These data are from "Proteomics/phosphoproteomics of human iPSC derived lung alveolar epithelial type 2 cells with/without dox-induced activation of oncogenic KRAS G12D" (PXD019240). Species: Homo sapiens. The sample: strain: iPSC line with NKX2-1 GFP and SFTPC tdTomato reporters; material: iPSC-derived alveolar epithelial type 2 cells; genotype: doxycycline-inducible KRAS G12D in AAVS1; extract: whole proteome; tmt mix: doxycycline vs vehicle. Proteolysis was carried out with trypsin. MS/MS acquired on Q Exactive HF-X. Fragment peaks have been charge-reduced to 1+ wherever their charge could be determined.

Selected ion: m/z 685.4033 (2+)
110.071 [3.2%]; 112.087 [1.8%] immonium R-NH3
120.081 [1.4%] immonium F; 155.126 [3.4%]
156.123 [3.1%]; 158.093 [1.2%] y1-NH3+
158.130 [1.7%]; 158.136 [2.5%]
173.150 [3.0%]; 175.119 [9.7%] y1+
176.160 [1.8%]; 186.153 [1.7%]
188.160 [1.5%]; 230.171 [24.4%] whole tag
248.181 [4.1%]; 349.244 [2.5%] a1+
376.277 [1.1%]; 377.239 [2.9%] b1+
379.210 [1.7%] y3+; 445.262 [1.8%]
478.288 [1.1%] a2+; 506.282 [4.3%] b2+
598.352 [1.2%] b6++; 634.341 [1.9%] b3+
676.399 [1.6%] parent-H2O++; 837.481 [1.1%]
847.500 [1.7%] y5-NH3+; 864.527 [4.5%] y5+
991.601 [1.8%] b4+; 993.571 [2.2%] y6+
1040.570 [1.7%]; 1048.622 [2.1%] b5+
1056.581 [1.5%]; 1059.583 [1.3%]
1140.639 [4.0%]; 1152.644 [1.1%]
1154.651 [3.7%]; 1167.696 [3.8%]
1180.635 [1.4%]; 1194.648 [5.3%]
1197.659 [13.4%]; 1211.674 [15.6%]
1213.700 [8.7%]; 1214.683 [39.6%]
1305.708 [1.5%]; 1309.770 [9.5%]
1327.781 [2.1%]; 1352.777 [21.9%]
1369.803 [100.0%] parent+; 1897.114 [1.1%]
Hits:
  [TMT6plex]-FEQK[TMT6plex]GFR (0.90)
Theoretical neutral mass: 1368.7920 Da
Precursor mass error: +0.1 ppm
Share of listed intensity explained: 50%
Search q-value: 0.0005
Measured neutral mass: 1368.792 Da
Residues the ladder does not order: none